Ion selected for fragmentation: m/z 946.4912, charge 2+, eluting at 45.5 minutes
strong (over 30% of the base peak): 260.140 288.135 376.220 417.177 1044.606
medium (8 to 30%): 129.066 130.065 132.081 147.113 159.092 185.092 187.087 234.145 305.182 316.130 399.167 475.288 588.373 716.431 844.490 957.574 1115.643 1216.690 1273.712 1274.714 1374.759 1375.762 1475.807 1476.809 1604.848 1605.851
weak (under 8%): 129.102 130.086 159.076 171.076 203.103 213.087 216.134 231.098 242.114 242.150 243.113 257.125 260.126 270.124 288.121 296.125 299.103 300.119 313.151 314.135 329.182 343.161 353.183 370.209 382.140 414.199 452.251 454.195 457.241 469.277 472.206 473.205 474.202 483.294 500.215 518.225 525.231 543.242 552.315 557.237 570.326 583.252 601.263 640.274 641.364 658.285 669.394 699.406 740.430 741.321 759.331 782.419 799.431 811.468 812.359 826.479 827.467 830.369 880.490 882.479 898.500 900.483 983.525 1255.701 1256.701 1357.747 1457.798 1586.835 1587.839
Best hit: TWETTGTASLQQLVAASK
Assignment confidence: uncertain, 50%
Runners-up: TWETTGTASLQQIVAASK (uncertain, 50%)
Precursor neutral mass: 1890.968 Da
Annotation for the leading candidate: {"y1 +K": 147.113, "y2 +S": 234.145, "y3 +A": 305.182, "y4 +A": 376.220, "y5 +V": 475.288, "y6 +L": 588.373, "y7 +Q": 716.431, "y8 +Q": 844.490, "y9 +L": 957.574, "y10 +S": 1044.606, "y11 +A": 1115.643, "y12 +T": 1216.690, "y13 +G": 1273.712, "y14 +T": 1374.759, "y15 +T": 1475.807, "y16 +E": 1604.848, "b2 +TW": 288.135, "b3 +E": 417.177, "b4 +T": 518.225, "y1-H2O": 129.102, "y1-NH3": 130.086, "y2-H2O": 216.134, "y7-NH3": 699.406, "y8-H2O": 826.479, "y8-NH3": 827.467, "y13-H2O": 1255.701, "y15-H2O": 1457.798, "y16-H2O": 1586.835, "b2-H2O": 270.124, "b3-H2O": 399.167, "b4-H2O": 500.215, "b5-H2O": 601.263, "b6-H2O": 658.285, "b7-H2O": 759.331, "b8-H2O": 830.369, "a2": 260.140, "int TG": 159.076, "int TT-H2O": 185.092, "int TT": 203.103, "int ET-H2O": 213.087, "int ET": 231.098, "int TTG-H2O": 242.114, "int LQ": 242.150, "int QQ": 257.125, "int TTG": 260.126, "int WE": 316.130, "int SLQ": 329.182, "int LQQ": 370.209, "int SLQQ": 457.241, "int QQLV": 469.277, "int LQQL": 483.294, "Imm-W": 159.092, "y13-H2O M+1": 1256.701, "y13 M+1": 1274.714, "y14 M+1": 1375.762, "y15 M+1": 1476.809, "y16-H2O M+1": 1587.839, "y16 M+1": 1605.851}

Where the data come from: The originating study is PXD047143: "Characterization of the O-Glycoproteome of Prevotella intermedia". The material is from Prevotella intermedia ATCC 25611 = DSM 20706. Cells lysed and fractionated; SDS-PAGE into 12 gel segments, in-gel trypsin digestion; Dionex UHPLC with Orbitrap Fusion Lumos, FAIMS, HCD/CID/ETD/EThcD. Recorded for this sample: strain: ATCC 25611. Protein cleavage by trypsin. Analysis was carried out on Orbitrap Fusion Lumos.